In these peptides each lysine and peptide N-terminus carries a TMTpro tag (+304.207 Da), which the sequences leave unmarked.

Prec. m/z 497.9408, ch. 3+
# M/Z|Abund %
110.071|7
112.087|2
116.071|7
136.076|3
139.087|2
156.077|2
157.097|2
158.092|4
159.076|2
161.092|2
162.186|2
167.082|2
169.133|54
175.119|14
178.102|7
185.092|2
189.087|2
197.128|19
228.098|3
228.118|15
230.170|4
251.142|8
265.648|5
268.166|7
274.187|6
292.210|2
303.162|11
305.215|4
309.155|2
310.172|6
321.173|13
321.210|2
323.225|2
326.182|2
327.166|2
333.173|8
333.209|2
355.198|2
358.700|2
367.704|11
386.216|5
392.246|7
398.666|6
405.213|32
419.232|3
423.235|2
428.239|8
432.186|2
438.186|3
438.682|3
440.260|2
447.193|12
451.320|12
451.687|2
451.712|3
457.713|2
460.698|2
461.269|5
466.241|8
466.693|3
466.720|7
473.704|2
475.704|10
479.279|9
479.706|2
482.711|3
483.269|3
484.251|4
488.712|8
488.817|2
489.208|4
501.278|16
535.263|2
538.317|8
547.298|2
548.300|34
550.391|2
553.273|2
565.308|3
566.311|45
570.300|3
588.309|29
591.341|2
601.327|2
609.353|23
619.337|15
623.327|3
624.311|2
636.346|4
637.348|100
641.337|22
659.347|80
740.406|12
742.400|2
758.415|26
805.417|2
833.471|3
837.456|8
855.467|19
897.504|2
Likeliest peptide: SSSAPVASP[Oxidation]NVR, 70%
Observed mass: 1490.801 Da
Interpreted peaks:
- immonium R-NH3, 112.087
- y1-NH3, 158.092
- SA internal, 159.076
- PV-CO internal, 169.133
- y1, 175.119
- PV internal, 197.128
- P[Oxidation]N internal, 228.098
- y4++, 251.142
- APV internal, 268.166
- y2, 274.187
- whole tag, 305.215
- y6-H2O++, 321.173
- P[Oxidation]NV internal, 327.166
- SAPV internal, 355.198
- b1, 392.246
- y8-H2O++, 419.232
- y8++, 428.239
- b2-H2O, 461.269
- b2, 479.279
- y4-H2O, 483.269
- y4-NH3, 484.251
- y4, 501.278
- a3, 538.317
- b3-H2O, 548.300
- b3, 566.311
- y5-H2O, 570.300
- y5, 588.309
- a4, 609.353
- b4-H2O, 619.337
- b4, 637.348
- y6-H2O, 641.337
- y6, 659.347
- y7-H2O, 740.406
- y7, 758.415
- b6, 833.471
- y8-H2O, 837.456
- y8, 855.467

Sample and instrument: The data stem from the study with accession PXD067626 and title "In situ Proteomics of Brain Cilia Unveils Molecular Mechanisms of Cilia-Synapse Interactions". The specimen is from Mus musculus. Recorded for this sample: extract: streptavidin-enriched biotinylated proteins; fraction: fraction 4. Protease: trypsin. Fragmentation used: HCD.